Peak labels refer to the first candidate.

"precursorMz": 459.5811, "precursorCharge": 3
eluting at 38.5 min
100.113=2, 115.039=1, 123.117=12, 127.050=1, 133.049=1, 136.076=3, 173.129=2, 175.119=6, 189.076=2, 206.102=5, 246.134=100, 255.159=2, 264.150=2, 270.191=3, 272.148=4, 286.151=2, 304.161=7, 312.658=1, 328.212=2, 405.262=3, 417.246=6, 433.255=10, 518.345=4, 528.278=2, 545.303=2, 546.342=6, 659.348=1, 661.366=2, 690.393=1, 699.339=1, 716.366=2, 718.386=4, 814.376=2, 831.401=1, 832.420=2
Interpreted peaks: 175.119 is y1, 304.161 is y2, 417.246 is y3, 545.303 is y4, 659.348 is y5, 716.366 is y6, 831.401 is y7, 270.191 is b2, 433.255 is b3, 546.342 is b4, 661.366 is b5, 718.386 is b6, 832.420 is b7, 286.151 is y2-H2O, 528.278 is y4-NH3, 264.150 is y4-H2O²⁺, 699.339 is y6-NH3, 814.376 is y7-NH3, 405.262 is a3, 518.345 is a4, 690.393 is a6, 136.076 is imm(Y)
Assignment: RLYLN[Deamidated]GNQIER, 0.99
Chemical formula: C59H97N19O19; Precursor error: +0.5 ppm; Bonds covered: 9 of 10; Measured neutral mass: 1375.721 Da; Order not fixed by the main ion series: R1-L2

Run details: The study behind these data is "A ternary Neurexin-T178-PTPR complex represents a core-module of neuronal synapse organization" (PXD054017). Species in the dataset: Mus musculus and Rattus norvegicus. Sample conditions: genotype: T178B knockdown (shRNA); treatment: affinity purification with anti-PTPRS; method: Q Exactive HF-X, HCD top25. Cleaved with trypsin.